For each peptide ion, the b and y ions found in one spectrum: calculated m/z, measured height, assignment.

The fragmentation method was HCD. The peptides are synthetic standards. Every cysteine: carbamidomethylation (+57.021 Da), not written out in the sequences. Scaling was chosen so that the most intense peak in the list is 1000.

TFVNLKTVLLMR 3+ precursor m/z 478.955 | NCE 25
175.119 | 40 = y1
249.123 | 210 = b2
266.667 | 20 = y4 2+
306.159 | 40 = y2
316.202 | 20 = y5 2+
348.192 | 40 = b3
419.243 | 90 = y3
430.773 | 30 = y7 2+
462.235 | 20 = b4
487.315 | 20 = y8 2+
532.328 | 140 = y4
544.336 | 200 = y9 2+
575.319 | 20 = b5
593.871 | 1000 = y10 2+
631.396 | 70 = y5
667.405 | 270 = y11 2+
732.444 | 110 = y6
804.461 | 30 = b7
860.539 | 30 = y7
903.530 | 10 = b8
973.623 | 10 = y8
1016.614 | 10 = b9

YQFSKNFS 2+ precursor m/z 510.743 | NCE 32
106.050 | 150 = y1
253.118 | 120 = y2
292.129 | 1000 = b2
367.161 | 60 = y3
439.198 | 80 = b3
495.256 | 380 = y4
526.230 | 30 = b4
582.288 | 360 = y5
654.325 | 40 = b5
729.357 | 800 = y6
768.367 | 160 = b6
857.415 | 40 = y7

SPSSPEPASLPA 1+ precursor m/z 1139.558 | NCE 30
185.092 | 110 = b2
187.108 | 220 = y2
272.124 | 110 = b3
359.156 | 280 = b4
555.314 | 670 = y6
585.251 | 650 = b6
753.341 | 310 = b8
781.409 | 230 = y8
840.373 | 320 = b9
953.457 | 1000 = b10

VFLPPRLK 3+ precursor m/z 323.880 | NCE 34
147.113 | 200 = y1
247.144 | 50 = b2
257.179 | 40 = y4 2+
260.197 | 80 = y2
305.705 | 340 = y5 2+
416.298 | 60 = y3
513.351 | 1000 = y4
610.404 | 890 = y5
723.488 | 20 = y6

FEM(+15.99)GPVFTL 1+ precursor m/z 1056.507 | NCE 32
277.118 | 561 = b2
380.218 | 439 = y3
424.154 | 1000 = b3
481.175 | 849 = b4
576.339 | 849 = y5
578.228 | 273 = b5
633.361 | 379 = y6
677.296 | 985 = b6
780.396 | 151 = y7
824.365 | 379 = b7
925.412 | 121 = b8

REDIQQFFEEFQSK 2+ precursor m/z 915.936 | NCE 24
147.113 | 280 = y1
234.145 | 1000 = y2
286.151 | 130 = b2
362.203 | 450 = y3
401.178 | 700 = b3
459.227 | 40 = b7 2+
509.272 | 690 = y4
514.262 | 200 = b4
532.762 | 50 = b8 2+
597.283 | 120 = b9 2+
638.314 | 530 = y5
642.321 | 370 = b5
661.804 | 290 = b10 2+
735.338 | 100 = b11 2+
767.357 | 330 = y6
770.379 | 440 = b6
799.368 | 100 = b12 2+
842.884 | 320 = b13 2+
914.425 | 340 = y7
917.448 | 610 = b7
1061.494 | 170 = y8
1064.516 | 480 = b8
1189.552 | 90 = y9
1193.559 | 530 = b9
1317.611 | 100 = y10
1322.601 | 780 = b10
1430.695 | 360 = y11
1469.670 | 490 = b11
1545.722 | 80 = y12
1597.728 | 600 = b12
1674.765 | 40 = y13
1684.760 | 280 = b13

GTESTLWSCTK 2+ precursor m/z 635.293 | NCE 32
147.113 | 80 = y1
159.076 | 250 = b2
248.160 | 120 = y2
288.119 | 80 = b3
375.151 | 40 = b4
397.697 | 20 = y6 2+
408.191 | 240 = y3
476.199 | 20 = b5
495.223 | 750 = y4
589.283 | 50 = b6
681.302 | 1000 = y5
775.362 | 20 = b7
794.387 | 470 = y6
895.434 | 350 = y7
982.466 | 490 = y8
1111.509 | 160 = y9

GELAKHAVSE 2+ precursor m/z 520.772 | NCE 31
148.060 | 290 = y1
187.071 | 460 = b2
235.092 | 1000 = y2
300.155 | 200 = b3
318.677 | 170 = b6 2+
334.161 | 20 = y3
354.195 | 320 = b7 2+
371.193 | 120 = b4
403.730 | 100 = b8 2+
427.740 | 310 = y8 2+
447.246 | 140 = b9 2+
492.261 | 30 = y9 2+
499.287 | 20 = b5
542.257 | 140 = y5
636.346 | 70 = b6
670.352 | 220 = y6
707.383 | 540 = b7
741.389 | 370 = y7
806.452 | 440 = b8
854.473 | 190 = y8

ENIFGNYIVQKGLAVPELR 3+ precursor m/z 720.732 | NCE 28
175.119 | 39 = y1
244.093 | 416 = b2
257.653 | 26 = y4 2+
288.203 | 104 = y2
357.177 | 130 = b3
491.806 | 78 = y9 2+
514.298 | 338 = y4
605.369 | 130 = y11 2+
613.367 | 117 = y5
661.911 | 78 = y12 2+
684.404 | 208 = y6
743.443 | 104 = y13 2+
797.488 | 26 = y7
800.464 | 117 = y14 2+
828.975 | 766 = y15 2+
854.509 | 208 = y8
902.509 | 1000 = y16 2+
959.051 | 234 = y17 2+
982.604 | 78 = y9
1110.663 | 26 = y10
1209.731 | 52 = y11

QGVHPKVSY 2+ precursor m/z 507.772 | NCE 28
182.081 | 750 = y1
186.087 | 80 = b2
269.113 | 1000 = y2
285.156 | 180 = b3
365.698 | 130 = y6 2+
368.182 | 70 = y3
417.235 | 150 = b8 2+
422.215 | 150 = b4
443.743 | 90 = y8 2+
496.277 | 80 = y4
593.329 | 980 = y5
647.362 | 80 = b6
730.388 | 290 = y6
746.431 | 70 = b7
886.478 | 60 = y8

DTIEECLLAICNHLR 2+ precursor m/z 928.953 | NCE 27
175.119 | 90 = y1
217.082 | 40 = b2
288.203 | 80 = y2
330.166 | 80 = b3
425.262 | 70 = y3
459.209 | 130 = b4
539.305 | 90 = y4
588.251 | 100 = b5
635.331 | 90 = y10 2+
699.336 | 540 = y5
699.853 | 140 = y11 2+
748.282 | 130 = b6
764.374 | 240 = y12 2+
785.355 | 30 = b13 2+
812.420 | 530 = y6
820.916 | 170 = y13 2+
861.366 | 200 = b7
871.440 | 80 = y14 2+
883.457 | 1000 = y7
974.450 | 140 = b8
996.541 | 610 = y8
1045.487 | 130 = b9
1109.625 | 270 = y9
1158.571 | 40 = b10
1269.656 | 340 = y10
1398.698 | 230 = y11
1527.741 | 180 = y12
1682.788 | 30 = b14

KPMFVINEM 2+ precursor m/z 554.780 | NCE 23
150.058 | 720 = y1
226.155 | 60 = b2
357.195 | 100 = b3
358.712 | 20 = b6 2+
393.144 | 340 = y3
480.255 | 620 = b8 2+
504.264 | 250 = b4
506.228 | 140 = y4
603.332 | 650 = b5
605.296 | 80 = y5
716.416 | 980 = b6
752.365 | 20 = y6
883.405 | 10 = y7
959.502 | 1000 = b8